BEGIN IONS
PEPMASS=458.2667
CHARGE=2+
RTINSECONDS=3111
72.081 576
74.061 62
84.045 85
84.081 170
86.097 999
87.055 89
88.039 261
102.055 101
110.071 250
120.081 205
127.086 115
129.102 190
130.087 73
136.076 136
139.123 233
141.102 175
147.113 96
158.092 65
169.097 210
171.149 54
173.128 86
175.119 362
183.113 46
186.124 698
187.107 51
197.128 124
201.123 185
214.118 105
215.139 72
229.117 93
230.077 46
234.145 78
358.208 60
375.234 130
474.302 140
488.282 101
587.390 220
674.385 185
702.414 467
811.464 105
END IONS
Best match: NVDLVTVR
Probability correct: 0.99
Error: +0.3 ppm
Protein match: Isocitrate dehydrogenase [NAD] subunit, mitochondrial (A0A3Q0KUU4)
Protein positions: 131-138
Precursor neutral mass: 914.519 Da
Fragment annotation:
* 86.097 = immonium L/I
* 186.124 = a2
* 72.081 = immonium V
* 702.414 = y6
* 175.119 = y1
* 88.039 = immonium D
* 587.390 = y5
* 201.123 = VT internal
* 474.302 = y4
* 375.234 = y3
* 214.118 = b2
* 229.117 = DL internal
* 87.055 = a1
* 173.128 = VT-CO internal
* 158.092 = y1-NH3
* 74.061 = immonium T
* 358.208 = y3-NH3
* 183.113 = VT-H2O internal

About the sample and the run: Species: Schistosoma mansoni. Enzymatic digestion was performed using trypsin.